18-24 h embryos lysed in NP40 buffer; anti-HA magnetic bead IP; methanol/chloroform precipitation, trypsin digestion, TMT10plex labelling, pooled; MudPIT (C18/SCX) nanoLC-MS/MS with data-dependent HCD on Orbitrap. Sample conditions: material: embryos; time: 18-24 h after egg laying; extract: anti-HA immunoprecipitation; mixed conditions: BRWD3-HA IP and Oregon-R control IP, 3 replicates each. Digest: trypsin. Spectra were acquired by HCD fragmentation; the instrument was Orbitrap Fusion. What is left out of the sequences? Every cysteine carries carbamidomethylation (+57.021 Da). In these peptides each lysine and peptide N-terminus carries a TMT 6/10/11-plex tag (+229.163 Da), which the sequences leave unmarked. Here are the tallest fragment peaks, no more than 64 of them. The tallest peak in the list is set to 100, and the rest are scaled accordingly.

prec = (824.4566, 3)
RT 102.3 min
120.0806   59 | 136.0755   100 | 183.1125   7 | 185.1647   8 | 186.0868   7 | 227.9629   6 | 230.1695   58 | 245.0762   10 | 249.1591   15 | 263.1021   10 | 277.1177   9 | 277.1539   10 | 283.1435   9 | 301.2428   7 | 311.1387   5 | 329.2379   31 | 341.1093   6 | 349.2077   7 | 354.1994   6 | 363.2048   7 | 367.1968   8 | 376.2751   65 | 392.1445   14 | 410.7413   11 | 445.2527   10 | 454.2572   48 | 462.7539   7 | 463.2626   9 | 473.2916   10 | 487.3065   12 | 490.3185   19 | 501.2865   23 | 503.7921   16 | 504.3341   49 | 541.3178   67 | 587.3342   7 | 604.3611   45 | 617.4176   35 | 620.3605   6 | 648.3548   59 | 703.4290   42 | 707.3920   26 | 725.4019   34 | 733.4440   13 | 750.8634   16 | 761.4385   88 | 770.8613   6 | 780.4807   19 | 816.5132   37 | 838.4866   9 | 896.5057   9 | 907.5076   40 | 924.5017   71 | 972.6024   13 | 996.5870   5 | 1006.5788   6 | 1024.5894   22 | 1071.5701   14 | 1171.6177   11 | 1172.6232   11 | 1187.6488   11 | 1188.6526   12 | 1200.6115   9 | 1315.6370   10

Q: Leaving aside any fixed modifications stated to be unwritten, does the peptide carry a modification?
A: No reportable modification.

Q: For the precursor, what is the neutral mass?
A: Neutral mass = 3 × (m/z − 1.00728) = 2470.348 Da.

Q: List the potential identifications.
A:
  VPDPSLSVYLFDEYLQK [high, 99%]

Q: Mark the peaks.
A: 120.0806: imm(F) | 136.0755: imm(Y) | 230.1695: intact tag | 245.0762: int(DE) | 249.1591: int(YL-CO) | 263.1021: int(FD) | 277.1539: int(YL) | 301.2428: a1 | 329.2379: b1 | 376.2751: y1 | 392.1445: int(FDE) | 487.3065: y2-NH3 | 504.3341: y2 | 541.3178: b3 | 617.4176: y3 | 620.3605: b4-H2O | 707.3920: b5-H2O | 725.4019: b5 | 780.4807: y4 | 838.4866: b6 | 907.5076: b7-H2O | 996.5870: a8 | 1006.5788: b8-H2O | 1024.5894: b8 | 1171.6177: y7 | 1172.6232: y7 isotope | 1187.6488: b9 | 1188.6526: b9 isotope

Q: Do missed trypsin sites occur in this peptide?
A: The peptide contains none.

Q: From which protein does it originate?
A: Ferritin light chain (Fer2LCH, Q9VA83), residues 210 to 226.

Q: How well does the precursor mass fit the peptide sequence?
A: m/z calculated: 824.4540. Resulting error: +3.2 ppm.